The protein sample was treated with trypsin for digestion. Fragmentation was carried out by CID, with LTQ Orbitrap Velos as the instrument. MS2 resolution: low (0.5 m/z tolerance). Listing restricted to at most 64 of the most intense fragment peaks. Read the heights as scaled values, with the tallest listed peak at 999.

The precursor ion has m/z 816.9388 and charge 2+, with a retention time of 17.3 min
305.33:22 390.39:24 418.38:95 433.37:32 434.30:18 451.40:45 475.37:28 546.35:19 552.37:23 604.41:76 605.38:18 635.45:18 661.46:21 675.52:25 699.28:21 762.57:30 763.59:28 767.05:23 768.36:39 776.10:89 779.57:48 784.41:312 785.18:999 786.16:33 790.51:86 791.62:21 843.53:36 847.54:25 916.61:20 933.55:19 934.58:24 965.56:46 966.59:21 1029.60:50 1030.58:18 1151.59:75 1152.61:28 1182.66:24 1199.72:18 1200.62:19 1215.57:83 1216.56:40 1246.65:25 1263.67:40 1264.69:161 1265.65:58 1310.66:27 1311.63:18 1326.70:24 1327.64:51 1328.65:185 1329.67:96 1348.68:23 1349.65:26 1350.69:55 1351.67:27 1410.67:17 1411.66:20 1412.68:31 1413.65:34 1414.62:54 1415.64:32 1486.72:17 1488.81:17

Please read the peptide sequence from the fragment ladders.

In neutral form, the 2+ precursor at m/z 816.9388 has a mass of 1631.863 Da.

y ladder, read from the C-terminal end, beginning with water plus a proton (19.018):
y1 451.40: +432.38 = K(+304.21)
y2 552.37: +100.97 = T
y(n) 843.53: +291.16 = a gap, perhaps C(+57.02) + M, or Q + Y
y(n) 1029.60: +186.07 = a gap, perhaps W, or A + D, or E + G, or S + V
y(n) 1215.57: +185.97 = a gap, perhaps W, or A + D, or E + G, or S + V
How far from the last y ion to MH+? 417.30 = L/I with the terminal +304.21

b-ion ladder, read starting at the N-terminus, from a single proton (1.007):
b1 418.38: +417.37 = L/I with the terminal +304.21
b2 475.37: +56.99 = G
b3 604.41: +129.04 = E
b4 661.46: +57.05 = G
b5 790.51: +129.05 = E
b6 847.54: +57.03 = G
b7 934.58: +87.04 = S
b9 1182.66: +248.08 = a gap, perhaps F + T, or M(+15.99) + T
MH+ minus water minus the last b ion: 432.20 = K(+304.21)

Joining the ladders at b 934.58 and y 552.37: 146.93 = perhaps F, or M(+15.99)

Together the steps give [iTRAQ8plex]-LGEGEGS<146.93>TK[iTRAQ8plex], with each open stretch written as its mass. Read L as L or I.

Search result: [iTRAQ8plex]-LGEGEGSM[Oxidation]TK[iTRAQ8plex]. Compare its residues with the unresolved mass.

M[Oxidation] weighs 147.035, for the gap of 146.93.
Peptide mass: 1631.865 Da (calculated).

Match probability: 0.99
Identified fragments:
390.39 → a1
418.38 → b1
433.37 → y1-H2O
451.40 → y1
475.37 → b2
552.37 → y2
604.41 → b3
605.38 → b3+i
661.46 → b4
762.57 → a5
790.51 → b5
791.62 → b5+i
843.53 → y5
847.54 → b6
916.61 → b7-H2O
934.58 → b7
1029.60 → y7
1030.58 → y7+i
1182.66 → b9
1215.57 → y9
1216.56 → y9+i